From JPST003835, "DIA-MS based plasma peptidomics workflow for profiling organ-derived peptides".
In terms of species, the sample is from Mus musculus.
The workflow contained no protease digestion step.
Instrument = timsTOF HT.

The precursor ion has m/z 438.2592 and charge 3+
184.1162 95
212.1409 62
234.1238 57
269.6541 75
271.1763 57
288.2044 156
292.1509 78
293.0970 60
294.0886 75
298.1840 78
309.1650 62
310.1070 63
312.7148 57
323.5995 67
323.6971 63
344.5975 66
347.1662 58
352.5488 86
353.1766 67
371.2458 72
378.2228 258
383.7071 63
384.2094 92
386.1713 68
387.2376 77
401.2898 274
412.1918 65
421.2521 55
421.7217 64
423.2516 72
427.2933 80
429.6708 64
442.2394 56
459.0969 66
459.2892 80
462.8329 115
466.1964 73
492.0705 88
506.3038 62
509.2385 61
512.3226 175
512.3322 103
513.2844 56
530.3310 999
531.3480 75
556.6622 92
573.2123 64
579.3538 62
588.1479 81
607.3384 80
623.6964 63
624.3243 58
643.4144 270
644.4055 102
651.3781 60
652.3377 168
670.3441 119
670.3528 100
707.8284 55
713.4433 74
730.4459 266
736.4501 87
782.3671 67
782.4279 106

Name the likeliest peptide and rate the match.
KKNPDSLELIR (near certain)

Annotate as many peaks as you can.
| m/z | ion |
|---|---|
| 271.1763 | y2-NH3 |
| 288.2044 | y2 |
| 371.2458 | b3 |
| 383.7071 | b7-NH3++ |
| 401.2898 | y3 |
| 512.3226 | y4-H2O |
| 513.2844 | b9++ |
| 530.3310 | y4 |
| 643.4144 | y5 |
| 652.3377 | b6-H2O |
| 670.3528 | b6 |
| 730.4459 | y6 |

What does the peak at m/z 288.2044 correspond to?
The m/z 288.2044 peak is y2, meaning the last 2 residues (IR), charge 1+.

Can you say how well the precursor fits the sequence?
With a calculated m/z of 438.2576, the error comes to +3.6 ppm.